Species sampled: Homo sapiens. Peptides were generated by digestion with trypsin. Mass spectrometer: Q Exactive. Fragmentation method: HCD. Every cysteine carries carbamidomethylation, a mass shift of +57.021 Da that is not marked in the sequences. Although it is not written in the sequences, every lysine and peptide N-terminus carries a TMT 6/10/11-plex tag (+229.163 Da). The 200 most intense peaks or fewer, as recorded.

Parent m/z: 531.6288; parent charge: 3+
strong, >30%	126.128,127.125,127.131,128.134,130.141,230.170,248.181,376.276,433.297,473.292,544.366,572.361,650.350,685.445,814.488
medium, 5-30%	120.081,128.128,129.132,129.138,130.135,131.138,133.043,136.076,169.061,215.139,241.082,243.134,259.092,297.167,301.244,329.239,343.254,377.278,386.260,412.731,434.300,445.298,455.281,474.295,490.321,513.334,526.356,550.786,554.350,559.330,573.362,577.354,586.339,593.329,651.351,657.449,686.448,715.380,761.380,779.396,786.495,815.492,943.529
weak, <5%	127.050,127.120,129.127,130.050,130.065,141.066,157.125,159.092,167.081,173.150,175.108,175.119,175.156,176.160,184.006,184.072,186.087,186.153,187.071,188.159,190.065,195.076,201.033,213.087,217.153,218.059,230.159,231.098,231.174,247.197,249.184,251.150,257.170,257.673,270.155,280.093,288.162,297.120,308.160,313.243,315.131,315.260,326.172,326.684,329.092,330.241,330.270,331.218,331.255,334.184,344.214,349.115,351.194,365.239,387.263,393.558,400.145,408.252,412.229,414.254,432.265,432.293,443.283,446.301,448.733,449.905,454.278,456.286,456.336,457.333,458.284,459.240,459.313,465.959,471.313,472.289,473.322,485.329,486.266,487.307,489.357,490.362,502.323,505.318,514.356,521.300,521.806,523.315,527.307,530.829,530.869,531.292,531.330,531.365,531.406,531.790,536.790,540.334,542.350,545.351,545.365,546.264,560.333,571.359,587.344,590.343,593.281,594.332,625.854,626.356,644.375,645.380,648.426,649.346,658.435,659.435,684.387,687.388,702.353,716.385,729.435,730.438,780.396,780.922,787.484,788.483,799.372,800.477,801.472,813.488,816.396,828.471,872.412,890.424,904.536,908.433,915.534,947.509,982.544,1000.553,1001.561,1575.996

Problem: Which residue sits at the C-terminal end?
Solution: Lysine, i.e. K.

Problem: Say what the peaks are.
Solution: 126.128 reporter, 127.120 reporter, 127.125 reporter, 127.131 reporter, 128.128 reporter, 128.134 reporter, 129.127 reporter, 129.132 reporter, 129.138 reporter, 130.135 reporter, 130.141 reporter, 131.138 reporter, 133.043 immonium C(cam), 169.061 internal EG-H2O, 187.071 internal EG, 190.065 internal GC-CO, 215.139 internal LQ[Deamidated]-CO, 217.153 y(2)²⁺, 218.059 internal GC, 230.170 intact tag, 231.098 internal Q[Deamidated]E-CO, 231.174 intact tag+i, 241.082 internal Q[Deamidated]E-H2O, 243.134 internal LQ[Deamidated], 259.092 internal Q[Deamidated]E, 297.167 y(3)²⁺, 301.244 a(1), 329.239 b(1), 330.241 b(1)+i, 376.276 y(1), 377.278 y(1)+i, 386.260 b(2), 387.263 b(2)+i, 433.297 y(2), 434.300 y(2)+i, 445.298 a(3), 446.301 a(3)+i, 455.281 b(3)-H2O, 456.286 b(3)-H2O+i, 473.292 b(3), 474.295 b(3)+i, 544.366 a(4), 545.365 a(4)+i, 554.350 b(4)-H2O, 572.361 b(4), 573.362 b(4)+i, 593.329 y(3), 594.332 y(3)+i, 650.350 y(4), 651.351 y(4)+i, 657.449 a(5), 685.445 b(5), 686.448 b(5)+i, 761.380 y(5)-H2O, 779.396 y(5), 780.396 y(5)+i, 786.495 a(6), 814.488 b(6), 815.492 b(6)+i, 890.424 y(6)-H2O, 908.433 y(6), 915.534 a(7), 943.529 b(7), 982.544 b(8)-H2O, 1000.553 b(8), 1001.561 b(8)+i

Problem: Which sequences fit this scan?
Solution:
1. VGSVLQ[Deamidated]EGCGK | 99%